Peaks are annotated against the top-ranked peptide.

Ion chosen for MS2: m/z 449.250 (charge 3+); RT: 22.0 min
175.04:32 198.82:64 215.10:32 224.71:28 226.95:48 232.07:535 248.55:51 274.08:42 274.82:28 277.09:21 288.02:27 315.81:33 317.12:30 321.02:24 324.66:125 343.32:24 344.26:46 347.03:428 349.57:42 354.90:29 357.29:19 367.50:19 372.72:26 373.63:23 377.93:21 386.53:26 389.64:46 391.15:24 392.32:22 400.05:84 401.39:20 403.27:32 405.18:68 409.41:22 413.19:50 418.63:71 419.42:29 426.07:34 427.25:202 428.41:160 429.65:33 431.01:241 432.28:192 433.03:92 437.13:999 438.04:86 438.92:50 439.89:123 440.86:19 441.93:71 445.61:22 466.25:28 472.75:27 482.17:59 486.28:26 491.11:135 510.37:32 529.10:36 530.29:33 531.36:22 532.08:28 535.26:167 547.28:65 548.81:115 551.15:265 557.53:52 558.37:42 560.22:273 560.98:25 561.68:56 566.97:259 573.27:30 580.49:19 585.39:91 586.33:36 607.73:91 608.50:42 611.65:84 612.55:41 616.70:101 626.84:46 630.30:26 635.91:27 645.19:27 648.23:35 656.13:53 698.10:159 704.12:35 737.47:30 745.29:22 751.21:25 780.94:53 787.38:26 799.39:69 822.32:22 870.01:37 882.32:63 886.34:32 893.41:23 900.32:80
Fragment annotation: 175.04 = y1 +R; 232.07 = y2 +G; 347.03 = y3 +D; 547.28 = y5 +TV; 648.23 = y6 +T; 324.66 = y6++; 560.22 = y10++; 616.70 = y11++ +L; 226.95 = b2 +IL; 698.10 = b6; 799.39 = b7 +T; 400.05 = b7++; 900.32 = b8 +T; 551.15 = y10-H2O++; 607.73 = y11-H2O++; 491.11 = b9-H2O++; 548.81 = b10-H2O++
Peptide matches:
1) ILKDLDTTVDGR | 99%
Calculated mass: 1344.7249 Da; Explained intensity: 34%; Cleavages seen: 8 of 11; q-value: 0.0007; From protein: Hypoxanthine phosphoribosyltransferase (C8U37_10339, A0A2T5IP94); Species: Trichococcus patagoniensis

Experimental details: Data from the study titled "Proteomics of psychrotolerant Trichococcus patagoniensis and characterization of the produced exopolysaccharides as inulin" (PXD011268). The sample comes from Trichococcus patagoniensis. The proteins had been digested by trypsin. Data were collected with CID fragmentation on LTQ Orbitrap. Fragment m/z values are accurate only to about 0.5.